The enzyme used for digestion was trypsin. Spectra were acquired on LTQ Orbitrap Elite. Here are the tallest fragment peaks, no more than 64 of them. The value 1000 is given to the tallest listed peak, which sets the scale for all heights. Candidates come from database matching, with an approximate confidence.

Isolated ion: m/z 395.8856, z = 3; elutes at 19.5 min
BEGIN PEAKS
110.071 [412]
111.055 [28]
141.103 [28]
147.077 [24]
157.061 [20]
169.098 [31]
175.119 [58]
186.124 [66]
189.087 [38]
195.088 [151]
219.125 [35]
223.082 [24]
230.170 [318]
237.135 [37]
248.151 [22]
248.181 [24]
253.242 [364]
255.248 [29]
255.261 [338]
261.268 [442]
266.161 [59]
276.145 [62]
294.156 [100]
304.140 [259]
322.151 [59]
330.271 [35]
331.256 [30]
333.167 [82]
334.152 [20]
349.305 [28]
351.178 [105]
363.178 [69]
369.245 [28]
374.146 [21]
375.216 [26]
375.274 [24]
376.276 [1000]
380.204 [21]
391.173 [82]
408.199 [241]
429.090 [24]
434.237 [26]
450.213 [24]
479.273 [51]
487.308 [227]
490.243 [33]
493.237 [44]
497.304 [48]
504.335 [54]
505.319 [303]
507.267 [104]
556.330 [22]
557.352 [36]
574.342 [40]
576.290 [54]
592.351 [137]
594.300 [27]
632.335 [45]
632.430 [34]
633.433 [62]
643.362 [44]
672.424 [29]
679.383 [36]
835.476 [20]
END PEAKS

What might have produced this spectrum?
NVHGVSSEK(+229.16)
Confidence: 99%

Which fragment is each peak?
m/z 110.071: H immonium
m/z 186.124: a2
m/z 195.088: int. HG
m/z 230.170: cleaved tag
m/z 237.135: int. VH
m/z 294.156: int. VHG
m/z 333.167: b3-H2O
m/z 334.152: b3-NH3
m/z 351.178: b3
m/z 376.276: y1
m/z 380.204: a4
m/z 391.173: b4-NH3
m/z 408.199: b4
m/z 479.273: a5
m/z 487.308: y2-H2O
m/z 490.243: b5-NH3
m/z 505.319: y2
m/z 507.267: b5
m/z 574.342: y3-H2O
m/z 576.290: b6-H2O
m/z 592.351: y3
m/z 594.300: b6
m/z 679.383: y4
m/z 835.476: y6

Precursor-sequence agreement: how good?
From the calculated m/z, 395.8857, an error of -0.2 ppm follows.

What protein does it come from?
Sperm-associated antigen 8 (MGAL_10B089814, A0A8B6HUQ2), residues 162 to 170.

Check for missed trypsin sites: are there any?
No missed sites.

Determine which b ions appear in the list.
b3, b4, b5 and b6.